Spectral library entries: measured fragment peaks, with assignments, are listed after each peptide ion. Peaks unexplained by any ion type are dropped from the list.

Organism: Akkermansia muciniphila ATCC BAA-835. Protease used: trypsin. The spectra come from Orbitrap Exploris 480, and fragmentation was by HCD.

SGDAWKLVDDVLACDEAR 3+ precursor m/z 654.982
1) 102.055: 2% = imm. E
2) 117.066: 2% = a2+
3) 145.060: 6% = b2+
4) 157.134: 6% = internal LA-CO
5) 159.092: 4% = imm. W
6) 175.119: 7% = y1+
7) 185.129: 5% = internal LA
8) 185.165: 3% = internal LV-CO
9) 213.160: 2% = internal LV
10) 231.061: 3% = internal DD
11) 246.156: 12% = y2+
12) 260.088: 11% = b3+
13) 303.129: 2% = a4+
14) 315.182: 2% = internal WK
15) 330.129: 3% = internal VDD
16) 331.124: 7% = b4+
17) 375.199: 13% = y3+
18) 389.183: 3% = y7++
19) 419.121: 2% = internal ACDE
20) 443.212: 2% = internal LVDD
21) 489.209: 4% = a5+
22) 490.226: 9% = y4+
23) 517.204: 7% = b5+
24) 544.253: 8% = b10++
25) 593.235: 53% = y5+
26) 645.292: 5% = b6+
27) 646.269: 3% = y6-H2O+
28) 664.272: 100% = y6+
29) 740.374: 2% = b7-H2O+
30) 758.385: 13% = b7+
31) 777.357: 57% = y7+
32) 857.460: 9% = b8+
33) 972.478: 5% = b9+
34) 991.464: 3% = y9+
35) 1069.493: 4% = b10-H2O+
36) 1087.506: 46% = b10+
37) 1106.483: 3% = y10+
38) 1158.579: 2% = a11+
39) 1168.568: 3% = b11-H2O+
40) 1186.577: 20% = b11+
41) 1318.637: 2% = y12+
Conf.: 99%

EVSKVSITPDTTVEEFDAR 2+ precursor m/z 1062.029
1) 175.119: 7% = y1+
2) 198.123: 4% = internal SK-H2O
3) 201.124: 6% = a2+
4) 216.134: 53% = internal SK
5) 229.117: 6% = b2+
6) 246.156: 41% = y2+
7) 297.193: 3% = internal VSK-H2O
8) 298.141: 4% = b3-H2O+
9) 315.201: 5% = internal VSK
10) 316.150: 5% = b3+
11) 361.184: 4% = y3+
12) 426.235: 8% = b4-H2O+
13) 444.246: 22% = b4+
14) 508.250: 7% = y4+
15) 515.321: 14% = a5+
16) 525.303: 36% = b5-H2O+
17) 543.314: 46% = b5+
18) 612.335: 12% = b6-H2O+
19) 630.345: 18% = b6+
20) 637.296: 7% = y5+
21) 715.437: 5% = a7+
22) 725.420: 18% = b7-H2O+
23) 743.430: 14% = b7+
24) 766.341: 4% = y6+
25) 826.465: 11% = b8-H2O+
26) 844.476: 16% = b8+
27) 865.416: 4% = y7+
28) 904.465: 7% = y16++
29) 904.966: 8% = y16++ M+1
30) 947.974: 9% = y17++
31) 948.474: 14% = y17++ M+1
32) 966.457: 4% = y8+
33) 1056.559: 8% = b10+
34) 1067.500: 18% = y9+
35) 1182.544: 5% = y10+
36) 1279.580: 100% = y11+
37) 1380.630: 63% = y12+
38) 1493.709: 18% = y13+
39) 1580.747: 52% = y14+
40) 1679.828: 18% = y15+
Conf.: 99%

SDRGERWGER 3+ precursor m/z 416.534
1) 102.055: 2% = imm. E
2) 112.087: 11% = imm. R-NH3
3) 158.092: 26% = y1-NH3+
4) 159.092: 8% = imm. W
5) 175.072: 3% = a2+
6) 175.119: 100% = y1+
7) 203.065: 2% = b2+
8) 265.621: 4% = y4-NH3++
9) 349.181: 35% = y8+++
10) 351.169: 6% = b6++
11) 352.183: 7% = y5++
12) 361.184: 14% = y3+
13) 410.529: 4% = prec-H2O+++
14) 410.858: 10% = prec-NH3+++
15) 436.205: 3% = y7-H2O++
16) 445.219: 18% = y7++
17) 514.755: 16% = y8-NH3++
18) 515.258: 18% = y8-NH3++ M+1
19) 517.238: 4% = a5+
20) 537.245: 10% = b9++
21) 545.229: 4% = b5+
22) 547.257: 16% = y4+
23) 572.269: 15% = y9-NH3++
24) 684.304: 5% = b6-NH3+
Conf.: 99%

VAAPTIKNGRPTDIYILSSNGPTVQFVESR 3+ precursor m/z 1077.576
1) 143.118: 16% = a2+
2) 171.113: 55% = b2+
3) 175.119: 9% = y1+
4) 199.107: 10% = internal PT
5) 242.150: 24% = b3+
6) 262.151: 32% = y2+
7) 391.193: 27% = y3+
8) 490.261: 14% = y4+
9) 531.783: 17% = y9++
10) 553.336: 14% = b6+
11) 560.295: 8% = y10++
12) 637.329: 29% = y5+
13) 661.364: 24% = b13++
14) 661.865: 26% = b13++ M+1
15) 717.907: 9% = b14++
16) 718.407: 10% = b14++ M+1
17) 765.390: 47% = y6+
18) 799.438: 32% = b15++
19) 799.941: 37% = b15++ M+1
20) 835.466: 8% = b9-NH3+
21) 855.981: 36% = b16++
22) 856.482: 56% = b16++ M+1
23) 864.458: 14% = y7+
24) 912.527: 24% = b17++
25) 913.022: 52% = b17++ M+1
26) 947.535: 10% = b18-NH3++
27) 956.037: 17% = b18++
28) 956.536: 27% = b18++ M+1
29) 965.507: 12% = y8+
30) 1008.586: 9% = b10+
31) 1048.070: 14% = b20-NH3++
32) 1056.582: 17% = b20++
33) 1057.079: 30% = b20++ M+1
34) 1062.558: 54% = y9+
35) 1071.914: 32% = prec-NH3+++
36) 1072.241: 100% = prec-NH3+++ M+1
37) 1119.579: 68% = y10+
38) 1233.626: 41% = y11+
39) 1320.657: 40% = y12+
40) 1339.713: 14% = y24++
41) 1340.205: 42% = y24++ M+1
42) 1390.660: 9% = y13-NH3+
43) 1407.691: 53% = y13+
44) 1408.688: 59% = y13+ M+1
45) 1486.787: 9% = y27-NH3++
46) 1495.295: 9% = y27++
47) 1520.775: 22% = y14+
48) 1521.771: 27% = y14+ M+1
Conf.: 99%

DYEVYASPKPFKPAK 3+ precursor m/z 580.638
1) 102.055: 5% = imm. E
2) 120.081: 8% = imm. F
3) 129.102: 35% = y1-H2O+
4) 130.086: 4% = y1-NH3+
5) 136.076: 28% = imm. Y
6) 147.113: 10% = y1+
7) 201.124: 9% = y2-NH3+
8) 251.103: 100% = a2+
9) 279.098: 21% = b2+
10) 315.203: 20% = y3+
11) 373.225: 5% = internal KPF
12) 374.171: 4% = internal YEV-H2O
13) 392.181: 4% = internal YEV
14) 408.140: 13% = b3+
15) 456.789: 5% = y8++
16) 500.304: 12% = y9++
17) 526.816: 4% = y10-H2O++
18) 535.825: 7% = y10++
19) 608.349: 7% = y11-H2O++
20) 617.354: 33% = y11++
21) 657.887: 4% = y12-H2O++
22) 666.888: 28% = y12++
23) 687.421: 18% = y6+
24) 722.403: 14% = y13-H2O++
25) 731.409: 35% = y13++
26) 912.569: 19% = y8+
27) 999.599: 9% = y9+
28) 1070.642: 7% = y10+
Conf.: 99%